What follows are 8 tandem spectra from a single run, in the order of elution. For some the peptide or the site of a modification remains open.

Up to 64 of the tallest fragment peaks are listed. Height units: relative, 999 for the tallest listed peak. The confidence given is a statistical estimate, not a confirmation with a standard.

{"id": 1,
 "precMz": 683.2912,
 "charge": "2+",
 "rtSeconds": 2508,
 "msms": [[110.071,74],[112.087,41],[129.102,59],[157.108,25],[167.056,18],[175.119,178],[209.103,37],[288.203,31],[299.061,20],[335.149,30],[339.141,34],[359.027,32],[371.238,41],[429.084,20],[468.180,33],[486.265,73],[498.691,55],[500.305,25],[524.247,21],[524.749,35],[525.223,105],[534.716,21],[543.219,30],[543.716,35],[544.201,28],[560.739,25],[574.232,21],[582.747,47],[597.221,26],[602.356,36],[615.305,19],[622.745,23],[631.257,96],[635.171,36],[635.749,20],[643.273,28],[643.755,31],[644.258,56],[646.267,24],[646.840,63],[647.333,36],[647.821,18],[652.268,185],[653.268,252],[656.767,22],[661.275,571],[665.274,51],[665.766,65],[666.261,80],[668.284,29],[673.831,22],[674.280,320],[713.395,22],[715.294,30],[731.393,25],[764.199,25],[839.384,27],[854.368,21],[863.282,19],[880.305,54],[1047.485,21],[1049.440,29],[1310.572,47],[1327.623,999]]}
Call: SNHEEEVNTLR + a calcium ion in place of two protons (+37.947 Da) (site open), probability 90%
Peak identities:
| m/z | ion |
|---|---|
| 110.071 | Imm-H |
| 112.087 | Imm-R-NH3 |
| 157.108 | y1-H2O |
| 175.119 | y1 |
| 288.203 | y2 |
| 339.141 | b3 |
| 371.238 | y3-H2O |
| 468.180 | b4 |
| 486.265 | y4-NH3 |
| 574.232 | y9-NH3++ |
| 582.747 | y9++ |
| 602.356 | y5 |
| 631.257 | y10-NH3++ |
| 635.171 | b5 |
| 674.280 | prec-H2O++ |
| 713.395 | y6-H2O |
| 731.393 | y6 |
| 863.282 | b7 |

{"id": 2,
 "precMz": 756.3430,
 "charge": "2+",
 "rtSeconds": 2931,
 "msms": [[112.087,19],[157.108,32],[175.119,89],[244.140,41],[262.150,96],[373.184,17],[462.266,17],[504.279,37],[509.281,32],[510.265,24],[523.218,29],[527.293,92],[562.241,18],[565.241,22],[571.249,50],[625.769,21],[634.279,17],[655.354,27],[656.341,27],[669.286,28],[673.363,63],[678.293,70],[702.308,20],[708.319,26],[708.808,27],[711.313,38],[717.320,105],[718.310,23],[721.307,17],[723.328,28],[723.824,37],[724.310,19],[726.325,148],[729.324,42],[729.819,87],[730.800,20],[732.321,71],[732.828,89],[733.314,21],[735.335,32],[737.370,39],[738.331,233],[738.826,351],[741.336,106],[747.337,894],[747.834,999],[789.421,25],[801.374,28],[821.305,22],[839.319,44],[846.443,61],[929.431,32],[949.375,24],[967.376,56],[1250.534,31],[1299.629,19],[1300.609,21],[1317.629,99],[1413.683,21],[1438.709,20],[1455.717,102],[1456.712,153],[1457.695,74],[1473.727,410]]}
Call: no confident match

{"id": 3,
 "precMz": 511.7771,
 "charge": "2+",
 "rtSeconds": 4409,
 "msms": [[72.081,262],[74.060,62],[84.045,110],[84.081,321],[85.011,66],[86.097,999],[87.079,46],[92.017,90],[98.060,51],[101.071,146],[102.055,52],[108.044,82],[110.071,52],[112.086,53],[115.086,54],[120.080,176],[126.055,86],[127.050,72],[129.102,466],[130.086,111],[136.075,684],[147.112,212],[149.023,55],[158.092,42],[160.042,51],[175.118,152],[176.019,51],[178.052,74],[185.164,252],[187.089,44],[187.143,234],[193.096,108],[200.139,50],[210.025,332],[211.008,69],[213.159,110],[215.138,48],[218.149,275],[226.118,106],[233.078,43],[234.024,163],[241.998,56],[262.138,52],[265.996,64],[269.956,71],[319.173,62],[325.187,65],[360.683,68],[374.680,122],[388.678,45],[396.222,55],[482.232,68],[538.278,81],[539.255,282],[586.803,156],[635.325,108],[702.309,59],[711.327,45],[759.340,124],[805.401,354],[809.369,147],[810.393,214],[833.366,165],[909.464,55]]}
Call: LVVEIDNAK, carrying a sodium ion in place of a proton (+21.982 Da) at an undetermined site, probability 90%
Peak identities:
| m/z | ion |
|---|---|
| 72.081 | Imm-V |
| 84.081 | Imm-K-NH3 |
| 86.097 | Imm-L/I |
| 129.102 | y1-H2O |
| 130.086 | y1-NH3 |
| 147.112 | y1 |
| 185.164 | a2 |
| 200.139 | y2-H2O |
| 213.159 | b2 |
| 218.149 | y2 |
| 711.327 | y6 |
| 805.401 | b7 |
| 810.393 | y7 |
| 909.464 | y8 |

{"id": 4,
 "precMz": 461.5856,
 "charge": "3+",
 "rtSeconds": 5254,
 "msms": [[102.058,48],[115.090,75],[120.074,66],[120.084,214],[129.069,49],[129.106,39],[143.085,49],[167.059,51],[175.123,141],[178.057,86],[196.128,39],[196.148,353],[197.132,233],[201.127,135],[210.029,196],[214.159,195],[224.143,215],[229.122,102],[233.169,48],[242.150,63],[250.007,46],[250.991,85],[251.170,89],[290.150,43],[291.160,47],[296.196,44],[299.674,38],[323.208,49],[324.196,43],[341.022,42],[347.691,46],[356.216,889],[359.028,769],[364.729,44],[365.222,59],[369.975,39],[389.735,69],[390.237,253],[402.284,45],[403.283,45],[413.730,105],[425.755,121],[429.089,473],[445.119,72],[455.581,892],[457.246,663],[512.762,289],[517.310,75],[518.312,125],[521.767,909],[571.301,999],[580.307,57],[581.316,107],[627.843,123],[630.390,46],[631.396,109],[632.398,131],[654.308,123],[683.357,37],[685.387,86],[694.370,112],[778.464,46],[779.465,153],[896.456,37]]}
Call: no confident match

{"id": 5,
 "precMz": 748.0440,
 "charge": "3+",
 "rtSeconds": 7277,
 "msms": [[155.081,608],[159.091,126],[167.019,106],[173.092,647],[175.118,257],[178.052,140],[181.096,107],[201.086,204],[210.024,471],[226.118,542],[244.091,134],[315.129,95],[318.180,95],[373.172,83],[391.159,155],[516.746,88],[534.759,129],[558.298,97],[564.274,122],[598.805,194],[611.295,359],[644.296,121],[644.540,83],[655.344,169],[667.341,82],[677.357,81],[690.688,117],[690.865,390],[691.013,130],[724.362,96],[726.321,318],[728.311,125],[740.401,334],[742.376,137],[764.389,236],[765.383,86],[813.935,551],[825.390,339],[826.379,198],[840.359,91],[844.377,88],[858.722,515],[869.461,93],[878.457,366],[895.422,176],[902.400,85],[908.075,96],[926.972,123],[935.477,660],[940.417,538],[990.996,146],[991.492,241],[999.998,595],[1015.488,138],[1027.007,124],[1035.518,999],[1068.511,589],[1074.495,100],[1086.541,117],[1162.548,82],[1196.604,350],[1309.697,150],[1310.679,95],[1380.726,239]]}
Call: ATAENEFVALKKDVDCAYVR, probability 99%
Peak identities:
| m/z | ion |
|---|---|
| 155.081 | b2-H2O |
| 173.092 | b2 |
| 175.118 | y1 |
| 201.086 | int(AE) |
| 226.118 | b3-H2O |
| 244.091 | int(EN) |
| 315.129 | int(AEN) |
| 318.180 | int(FVA) |
| 373.172 | b4 |
| 391.159 | int(NEF) |
| 534.759 | y9++ |
| 598.805 | y10++ |
| 611.295 | y5 |
| 655.344 | y11++ |
| 690.865 | y12++ |
| 724.362 | y19+++ |
| 726.321 | y6 |
| 740.401 | y13++ |
| 813.935 | y14++ |
| 825.390 | y7 |
| 844.377 | b8-H2O |
| 878.457 | y15++ |
| 926.972 | y16-NH3++ |
| 935.477 | y16++ |
| 940.417 | y8 |
| 990.996 | y17-H2O++ |
| 991.492 | y17-NH3++ |
| 999.998 | y17++ |
| 1027.007 | y18-NH3++ |
| 1035.518 | y18++ |
| 1068.511 | y9 |
| 1196.604 | y10 |
| 1309.697 | y11 |
| 1380.726 | y12 |

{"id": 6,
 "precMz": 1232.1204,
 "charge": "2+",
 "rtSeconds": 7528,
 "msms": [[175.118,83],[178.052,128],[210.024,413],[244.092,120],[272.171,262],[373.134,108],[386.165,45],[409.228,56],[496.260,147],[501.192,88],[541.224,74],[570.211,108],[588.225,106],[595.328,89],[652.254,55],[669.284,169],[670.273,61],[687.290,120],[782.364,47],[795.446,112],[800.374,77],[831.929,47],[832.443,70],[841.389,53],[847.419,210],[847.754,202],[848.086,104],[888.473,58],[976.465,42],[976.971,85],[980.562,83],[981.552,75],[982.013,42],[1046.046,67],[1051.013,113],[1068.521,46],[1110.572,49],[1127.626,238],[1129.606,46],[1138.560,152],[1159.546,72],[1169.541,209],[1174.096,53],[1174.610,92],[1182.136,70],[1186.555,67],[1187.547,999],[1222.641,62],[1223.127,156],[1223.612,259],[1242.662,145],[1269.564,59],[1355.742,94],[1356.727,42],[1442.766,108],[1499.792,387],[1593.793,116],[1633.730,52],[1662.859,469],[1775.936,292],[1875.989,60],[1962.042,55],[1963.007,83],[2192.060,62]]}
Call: DQEQSVIYGSIDFGKTVVSHPR with an M+1 precursor, probability 99%
Peak identities:
| m/z | ion |
|---|---|
| 175.118 | y1 |
| 244.092 | b2 |
| 272.171 | y2 |
| 373.134 | b3 |
| 386.165 | int(QEQ) |
| 409.228 | y3 |
| 496.260 | y4 |
| 501.192 | b4 |
| 570.211 | b5-H2O |
| 588.225 | b5 |
| 595.328 | y5 |
| 669.284 | b6-H2O |
| 687.290 | b6 |
| 782.364 | b7-H2O |
| 795.446 | y7 |
| 800.374 | b7 |
| 831.929 | y15++ |
| 888.473 | y16++ |
| 980.562 | y9 |
| 1127.626 | y10 |
| 1174.096 | y21++ |
| 1242.662 | y11 |
| 1355.742 | y12 |
| 1442.766 | y13 |
| 1499.792 | y14 |
| 1662.859 | y15 |
| 1775.936 | y16 |
| 1962.042 | y18 |

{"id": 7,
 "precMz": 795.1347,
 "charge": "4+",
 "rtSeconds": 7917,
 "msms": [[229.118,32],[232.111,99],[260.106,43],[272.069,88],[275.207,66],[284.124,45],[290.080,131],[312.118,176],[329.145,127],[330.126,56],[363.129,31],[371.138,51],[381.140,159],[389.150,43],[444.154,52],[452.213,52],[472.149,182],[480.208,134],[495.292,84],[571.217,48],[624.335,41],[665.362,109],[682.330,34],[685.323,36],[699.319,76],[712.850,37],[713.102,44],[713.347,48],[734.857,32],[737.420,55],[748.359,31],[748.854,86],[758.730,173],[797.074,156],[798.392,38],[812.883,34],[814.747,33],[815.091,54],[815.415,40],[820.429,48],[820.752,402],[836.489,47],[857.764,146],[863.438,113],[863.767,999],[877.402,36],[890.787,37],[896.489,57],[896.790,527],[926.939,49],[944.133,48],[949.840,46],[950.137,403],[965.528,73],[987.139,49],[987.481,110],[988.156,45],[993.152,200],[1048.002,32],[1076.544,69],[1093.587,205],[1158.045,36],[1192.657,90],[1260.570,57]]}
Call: EAEC(+57.02)VEADSGRLSSELNHVQEVLEGYKK with an M+1 precursor, probability 80% / EAEC(+57.02)VEADSGRLSSELN(+0.98)HVQEVLEGYKK, probability 5%
Peak identities (top candidate):
| m/z | ion |
|---|---|
| 275.207 | y2 |
| 312.118 | b3-H2O |
| 330.126 | b3 |
| 371.138 | int(EC(+57.02)V-H2O) |
| 389.150 | int(EC(+57.02)V) |
| 472.149 | b4-H2O |
| 495.292 | y4 |
| 571.217 | b5-H2O |
| 624.335 | y5 |
| 665.362 | y11++ |
| 737.420 | y6 |
| 820.429 | y22+++ |
| 836.489 | y7 |
| 863.438 | y23+++ |
| 863.767 | y23+++ 13C |
| 965.528 | y8 |
| 1093.587 | y9 |
| 1192.657 | y10 |

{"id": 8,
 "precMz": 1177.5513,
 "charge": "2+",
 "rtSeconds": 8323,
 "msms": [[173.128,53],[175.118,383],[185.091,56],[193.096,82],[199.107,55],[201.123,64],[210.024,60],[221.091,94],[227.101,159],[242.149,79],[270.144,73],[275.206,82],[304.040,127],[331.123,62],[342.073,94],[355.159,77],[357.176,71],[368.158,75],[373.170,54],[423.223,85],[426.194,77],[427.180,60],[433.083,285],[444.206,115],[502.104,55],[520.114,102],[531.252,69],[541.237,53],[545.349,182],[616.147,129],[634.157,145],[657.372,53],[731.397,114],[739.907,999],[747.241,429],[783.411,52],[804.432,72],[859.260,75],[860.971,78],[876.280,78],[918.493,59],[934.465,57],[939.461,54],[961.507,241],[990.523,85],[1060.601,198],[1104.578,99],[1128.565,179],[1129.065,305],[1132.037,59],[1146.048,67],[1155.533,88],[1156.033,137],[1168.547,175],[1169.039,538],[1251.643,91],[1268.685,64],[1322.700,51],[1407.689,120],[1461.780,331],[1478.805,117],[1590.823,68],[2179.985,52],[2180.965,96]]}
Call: C(+39.99)C(+57.02)ESNLEPLFNGYIETLRR, probability 90%
Peak identities:
| m/z | ion |
|---|---|
| 175.118 | y1 |
| 193.096 | int(GY-CO) |
| 199.107 | int(EP-CO) |
| 221.091 | int(GY) |
| 227.101 | int(EP) |
| 304.040 | b2 |
| 331.123 | int(ESN) |
| 357.176 | int(NLE) |
| 433.083 | b3 |
| 444.206 | int(ESNL) |
| 502.104 | b4-H2O |
| 520.114 | b4 |
| 545.349 | y4 |
| 616.147 | b5-H2O |
| 634.157 | b5 |
| 731.397 | y12-NH3++ |
| 739.907 | y12++ |
| 747.241 | b6 |
| 804.432 | y13++ |
| 859.260 | b7-NH3 |
| 860.971 | y14++ |
| 876.280 | b7 |
| 961.507 | y16++ |
| 1104.578 | y9-NH3 |
| 1168.547 | prec-H2O++ |
| 1169.039 | prec-NH3++ |
| 1251.643 | y10-NH3 |
| 1461.780 | y12-NH3 |
| 1478.805 | y12 |
| 1590.823 | y13-NH3 |
| 2179.985 | b18 |

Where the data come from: Species listed for the study: Homo sapiens and Mus musculus. Proteolysis: trypsin. Instrument of acquisition: Q Exactive.